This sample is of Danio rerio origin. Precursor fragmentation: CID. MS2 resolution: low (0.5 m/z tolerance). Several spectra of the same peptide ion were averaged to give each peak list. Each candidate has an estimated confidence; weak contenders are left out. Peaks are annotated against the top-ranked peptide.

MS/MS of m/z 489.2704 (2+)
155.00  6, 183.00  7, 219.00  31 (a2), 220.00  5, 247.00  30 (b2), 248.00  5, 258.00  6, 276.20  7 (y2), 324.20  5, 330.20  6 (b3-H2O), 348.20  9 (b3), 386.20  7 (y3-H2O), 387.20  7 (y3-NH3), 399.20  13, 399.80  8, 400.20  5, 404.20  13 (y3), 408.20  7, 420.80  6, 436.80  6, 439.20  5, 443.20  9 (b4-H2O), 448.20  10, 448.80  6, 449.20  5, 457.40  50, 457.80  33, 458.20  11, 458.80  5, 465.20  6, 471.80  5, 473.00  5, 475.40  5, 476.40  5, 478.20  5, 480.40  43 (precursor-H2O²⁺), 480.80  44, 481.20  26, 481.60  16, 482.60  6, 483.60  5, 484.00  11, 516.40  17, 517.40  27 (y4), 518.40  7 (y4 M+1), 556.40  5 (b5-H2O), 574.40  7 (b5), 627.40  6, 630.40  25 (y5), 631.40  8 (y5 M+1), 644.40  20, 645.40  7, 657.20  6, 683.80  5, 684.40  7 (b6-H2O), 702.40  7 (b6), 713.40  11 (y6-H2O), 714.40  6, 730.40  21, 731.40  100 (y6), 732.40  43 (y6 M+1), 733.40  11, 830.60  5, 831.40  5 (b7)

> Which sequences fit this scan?
M[Oxidation]VTLLQEK, probability 99%

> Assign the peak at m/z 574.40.
At m/z 574.40 the ion is b5, which denotes the first 5 residues (MVTLL), charge 1+.

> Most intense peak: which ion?
The signal at m/z 731.40 is annotated y6: the last 6 residues (TLLQEK), charge 1+.